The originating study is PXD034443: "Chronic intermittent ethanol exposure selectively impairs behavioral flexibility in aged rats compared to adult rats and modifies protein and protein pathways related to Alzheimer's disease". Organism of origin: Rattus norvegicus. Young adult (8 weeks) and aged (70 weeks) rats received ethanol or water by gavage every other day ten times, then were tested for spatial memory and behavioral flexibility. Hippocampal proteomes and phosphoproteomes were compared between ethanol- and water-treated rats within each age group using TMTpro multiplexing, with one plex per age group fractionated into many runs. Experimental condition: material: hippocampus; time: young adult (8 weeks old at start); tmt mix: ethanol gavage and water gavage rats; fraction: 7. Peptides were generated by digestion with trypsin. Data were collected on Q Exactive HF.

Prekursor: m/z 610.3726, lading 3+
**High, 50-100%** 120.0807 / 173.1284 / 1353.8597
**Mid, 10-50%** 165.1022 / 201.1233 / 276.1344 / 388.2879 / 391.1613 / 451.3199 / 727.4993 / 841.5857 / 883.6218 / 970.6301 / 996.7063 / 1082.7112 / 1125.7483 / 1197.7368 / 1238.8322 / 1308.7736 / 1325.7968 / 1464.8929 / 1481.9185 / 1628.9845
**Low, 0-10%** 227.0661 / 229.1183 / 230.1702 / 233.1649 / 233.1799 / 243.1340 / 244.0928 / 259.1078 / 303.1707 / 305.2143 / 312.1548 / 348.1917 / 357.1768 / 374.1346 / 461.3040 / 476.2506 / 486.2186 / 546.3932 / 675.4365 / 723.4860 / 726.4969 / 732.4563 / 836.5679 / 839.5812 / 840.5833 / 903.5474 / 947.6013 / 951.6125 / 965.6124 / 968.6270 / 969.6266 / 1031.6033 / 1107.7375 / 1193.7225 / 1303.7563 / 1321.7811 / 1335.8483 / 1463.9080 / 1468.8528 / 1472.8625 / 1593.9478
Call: SLFQDLELK(tmtpro)K(tmtpro), 99%
Mods: a TMTpro tag on K9 and a TMTpro tag on K10; Elemental formula: C72[13C]14H143N15[15N]4O23; Share of listed intensity explained: 69%; Cleavages seen: 8 of 9; From protein: Glutamate receptor 2 (Gria2, P19491); Protein positions: 194-203; Protein's organism: Rattus norvegicus; Measured neutral mass: 1828.096 Da; Order not fixed by the main ion series: S1-L2
Ions assigned:
| m/z | ion |
|---|---|
| 120.0807 | imm. F |
| 173.1284 | a2 |
| 201.1233 | b2 |
| 229.1183 | internal DL |
| 243.1340 | internal LE |
| 244.0928 | internal QD |
| 276.1344 | internal FQ |
| 305.2143 | intact tag |
| 348.1917 | b3 |
| 357.1768 | internal QDL |
| 391.1613 | internal FQD |
| 451.3199 | y1 |
| 476.2506 | b4 |
| 486.2186 | internal QDLE |
| 546.3932 | internal LK(tmtpro) |
| 675.4365 | internal ELK(tmtpro) |
| 732.4563 | y7-H2O(2+) |
| 883.6218 | y2 |
| 996.7063 | y3 |
| 1107.7375 | y4-H2O |
| 1125.7483 | y4 |
| 1238.8322 | y5 |
| 1335.8483 | y6-H2O |
| 1353.8597 | y6 |
| 1463.9080 | y7-H2O |
| 1464.8929 | y7-NH3 |
| 1481.9185 | y7 |
| 1628.9845 | y8 |